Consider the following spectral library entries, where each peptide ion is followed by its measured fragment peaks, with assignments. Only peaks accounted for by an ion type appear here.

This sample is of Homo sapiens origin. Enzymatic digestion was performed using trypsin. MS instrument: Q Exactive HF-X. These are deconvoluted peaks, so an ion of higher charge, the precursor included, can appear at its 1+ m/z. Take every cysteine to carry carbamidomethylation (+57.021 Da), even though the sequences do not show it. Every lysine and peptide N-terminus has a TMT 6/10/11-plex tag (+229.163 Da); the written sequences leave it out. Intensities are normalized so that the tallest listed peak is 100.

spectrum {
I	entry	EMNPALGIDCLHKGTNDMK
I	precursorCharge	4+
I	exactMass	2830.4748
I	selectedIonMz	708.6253
110.071;17 immonium H
133.043;3 immonium C(cam)
143.118;3 internal LG-CO
169.098;3 internal PA
171.113;3 internal LG
230.171;45 intact tag
286.141;12 internal GID
359.214;10 b1
376.277;11 y1
490.254;14 b2
507.317;19 y2
576.302;6 a3
604.298;100 b3
622.345;3 y3
701.350;19 b4
744.396;8 a5
755.361;3 b5-NH3
772.388;36 b5
857.482;3 a6
885.473;9 b6
894.457;16 y6
942.494;17 b7
1170.606;3 b9
1251.716;20 y7
1388.778;26 y8
1501.859;7 y9
1661.891;14 y10
1776.918;16 y11
1890.000;4 y12
1947.024;20 y13
2060.111;11 y14
}
Assignment confidence: very strong, 99%

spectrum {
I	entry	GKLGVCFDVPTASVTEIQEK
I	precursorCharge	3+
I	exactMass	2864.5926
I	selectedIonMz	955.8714
171.113;2 internal LG
181.098;3 internal PT-H2O
199.108;2 internal PT
230.171;13 intact tag
231.098;1 internal TE
252.136;3 internal PTA-H2O
270.146;2 internal PTA
357.178;2 internal PTAS
376.277;9 y1
505.319;7 y2
616.351;2 y3-NH3
633.379;10 y3
644.452;2 b2
746.463;6 y4
757.536;2 b3
814.557;3 b4
875.506;4 y5
885.631;4 a5
913.625;4 b5
976.554;9 y6
1045.661;3 a6
1073.657;7 b6
1075.623;2 y7
1162.656;4 y8
1192.730;3 a7
1220.726;3 b7
1233.692;2 y9
1335.753;100 b8
1406.826;5 a9
1413.780;1 y11-H2O
1431.793;7 y11
1434.822;21 b9
1531.876;2 b10
1614.915;2 b11-H2O
1632.924;2 b11
1703.959;1 b12
1772.981;2 b13-H2O
1790.994;1 b13
}
Assignment confidence: very strong, 99%

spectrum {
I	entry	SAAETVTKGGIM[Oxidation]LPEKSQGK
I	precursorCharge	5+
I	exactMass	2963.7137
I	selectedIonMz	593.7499
101.071;2 immonium Q
102.055;3 immonium E
230.171;30 intact tag
376.277;7 y1
388.240;4 b2
433.299;8 y2
459.277;8 b3
516.335;2 internal TKG
561.359;2 y3
573.358;4 internal KSQ
588.321;14 b4
648.390;4 y4
671.358;13 b5-H2O
689.369;16 b5
770.427;2 b6-H2O
788.437;3 b6
1005.650;11 y5
1116.678;2 y6-H2O
1134.692;7 y6
1213.729;3 y7-H2O
1218.752;3 a8
1231.745;100 y7
1246.746;9 b8
1303.768;6 b9
1332.792;3 a10
1342.776;5 b10-H2O
1344.831;12 y8
1360.787;39 b10
1427.868;6 y9-CH4SO
1445.879;11 a11
1473.873;19 b11
1491.867;3 y9
1556.910;5 b12-CH4SO
1620.908;7 b12
2113.303;8 y14-CH4SO
2177.301;4 y14
}
Assignment confidence: very strong, 99%